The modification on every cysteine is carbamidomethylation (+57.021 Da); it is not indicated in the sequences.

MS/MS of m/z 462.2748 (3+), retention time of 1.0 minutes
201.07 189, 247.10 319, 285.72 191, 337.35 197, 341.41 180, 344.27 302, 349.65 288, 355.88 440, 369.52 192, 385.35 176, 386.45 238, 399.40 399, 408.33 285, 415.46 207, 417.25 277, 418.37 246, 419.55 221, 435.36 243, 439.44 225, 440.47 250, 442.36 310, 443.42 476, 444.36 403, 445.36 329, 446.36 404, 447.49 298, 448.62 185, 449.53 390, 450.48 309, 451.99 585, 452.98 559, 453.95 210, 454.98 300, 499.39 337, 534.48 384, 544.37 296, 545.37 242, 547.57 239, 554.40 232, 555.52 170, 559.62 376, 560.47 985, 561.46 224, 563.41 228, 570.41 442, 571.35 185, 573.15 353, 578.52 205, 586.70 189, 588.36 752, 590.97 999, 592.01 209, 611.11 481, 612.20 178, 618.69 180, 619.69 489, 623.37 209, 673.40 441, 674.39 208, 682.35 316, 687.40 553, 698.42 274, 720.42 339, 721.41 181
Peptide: KTGVLAQVQEALK - 99%
PTMs: none
Calculated monoisotopic mass: 1383.8086 Da
Backbone bonds with an ion: 7 of 12
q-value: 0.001
Peak identities: 588.36 (y5), 687.40 (y6), 570.41 (b6), 399.40 (b8^2), 499.39 (b5), 344.27 (y6^2), 349.65 (b7^2), 408.33 (y7^2), 698.42 (b7), 386.45 (b4), 563.41 (b11^2), 578.52 (y11^2), 285.72 (b6^2), 571.35 (b6 13C)

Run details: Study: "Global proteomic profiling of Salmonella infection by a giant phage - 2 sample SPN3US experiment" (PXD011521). The sample was digested using trypsin. Which instrument? LTQ Orbitrap Velos. Expect fragment mass errors of up to 0.5 m/z.